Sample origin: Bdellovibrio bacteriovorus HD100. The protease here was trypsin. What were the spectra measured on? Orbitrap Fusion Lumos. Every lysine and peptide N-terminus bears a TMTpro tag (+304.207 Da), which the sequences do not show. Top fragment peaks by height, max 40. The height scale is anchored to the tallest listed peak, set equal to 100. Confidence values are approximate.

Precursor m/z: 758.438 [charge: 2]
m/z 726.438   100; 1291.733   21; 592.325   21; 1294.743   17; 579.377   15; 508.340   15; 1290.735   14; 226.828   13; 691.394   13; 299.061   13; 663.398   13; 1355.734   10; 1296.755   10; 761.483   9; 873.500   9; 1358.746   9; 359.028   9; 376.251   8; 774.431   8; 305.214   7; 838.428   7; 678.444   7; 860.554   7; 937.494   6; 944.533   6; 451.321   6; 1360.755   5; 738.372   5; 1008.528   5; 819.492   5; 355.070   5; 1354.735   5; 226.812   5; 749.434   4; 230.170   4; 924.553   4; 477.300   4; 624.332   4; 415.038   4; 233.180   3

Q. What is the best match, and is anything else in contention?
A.
1. ATDVM[Oxidation]VAGK, almost certain

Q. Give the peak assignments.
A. y1 +K 451.321; y2 +G 508.340; y3 +A 579.377; y4 +V 678.444; y6 +VM[Oxidation] 924.553; b1 +A 376.251; b2 +T 477.300; b3 +D 592.325; b4 +V 691.394; b5 +M[Oxidation] 838.428; b6 +V 937.494; b7 +A 1008.528; y5-CH4SO 761.483; y6-CH4SO 860.554; b5-CH4SO 774.431; b6-CH4SO 873.500; b7-CH4SO 944.533; a4 663.398; precursor-CH4SO^2 726.438; precursor-H2O^2 749.434; tag ion 305.214

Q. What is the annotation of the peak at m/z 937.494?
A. Ion: b6. m/z: 937.494. Corresponds to the first 6 residues (ATDVMV), charge 1+.